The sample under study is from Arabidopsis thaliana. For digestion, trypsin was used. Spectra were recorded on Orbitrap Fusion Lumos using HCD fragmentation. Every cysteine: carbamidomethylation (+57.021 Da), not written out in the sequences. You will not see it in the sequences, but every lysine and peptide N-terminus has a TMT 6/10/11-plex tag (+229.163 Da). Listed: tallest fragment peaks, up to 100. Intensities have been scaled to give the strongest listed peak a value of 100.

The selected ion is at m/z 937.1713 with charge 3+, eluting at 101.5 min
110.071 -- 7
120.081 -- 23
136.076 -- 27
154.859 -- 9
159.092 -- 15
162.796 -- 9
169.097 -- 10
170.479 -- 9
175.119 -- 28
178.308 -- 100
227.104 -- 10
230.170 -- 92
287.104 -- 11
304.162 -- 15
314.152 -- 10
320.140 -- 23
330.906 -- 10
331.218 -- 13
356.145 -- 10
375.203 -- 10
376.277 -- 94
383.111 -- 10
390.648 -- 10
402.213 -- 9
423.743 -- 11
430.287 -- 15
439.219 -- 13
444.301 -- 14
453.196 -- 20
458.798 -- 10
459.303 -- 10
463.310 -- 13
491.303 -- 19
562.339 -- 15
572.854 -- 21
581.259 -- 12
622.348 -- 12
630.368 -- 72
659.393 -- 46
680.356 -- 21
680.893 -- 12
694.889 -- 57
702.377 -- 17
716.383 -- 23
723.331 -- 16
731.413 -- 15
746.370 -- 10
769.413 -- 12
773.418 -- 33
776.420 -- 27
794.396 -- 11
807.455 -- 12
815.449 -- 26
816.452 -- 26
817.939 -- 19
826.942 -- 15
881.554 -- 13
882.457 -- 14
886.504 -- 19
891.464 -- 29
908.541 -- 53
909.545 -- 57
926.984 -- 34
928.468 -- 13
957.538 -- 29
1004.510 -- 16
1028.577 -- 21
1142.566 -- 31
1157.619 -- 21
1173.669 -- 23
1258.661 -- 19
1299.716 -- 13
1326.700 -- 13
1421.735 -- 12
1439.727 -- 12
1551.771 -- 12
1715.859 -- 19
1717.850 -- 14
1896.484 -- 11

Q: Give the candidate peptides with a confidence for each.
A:
#1 LKSEIDDEYTEAAIAVGLEER 99%

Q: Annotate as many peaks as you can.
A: 136.076: Imm-Y, 175.119: y_1+, 230.170: tag ion, 304.162: y_2+, 458.798: b_4++, 459.303: b_4++ iso1, 572.854: b_6++, 630.368: b_7++, 694.889: b_8++, 702.377: y_6+, 773.418: y_7+, 776.420: b_9++, 817.939: b_10-H2O++, 826.942: b_10++, 882.457: b_11-H2O++, 886.504: y_8+, 891.464: b_11++, 926.984: b_12++, 957.538: y_9+, 1028.577: y_10+, 1157.619: y_11+, 1258.661: y_12+, 1421.735: y_13+

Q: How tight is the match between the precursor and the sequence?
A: +4.3 ppm, based on a calculated m/z of 937.1672.

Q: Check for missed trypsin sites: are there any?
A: Cleavage was missed after K2, for a total of 1.

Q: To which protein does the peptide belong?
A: Acetyl-coenzyme A carboxylase carboxyl transferase subunit alpha, chloroplastic (CAC3, Q9LD43), residues 470 to 490; it is shared, with other genes numbering 1.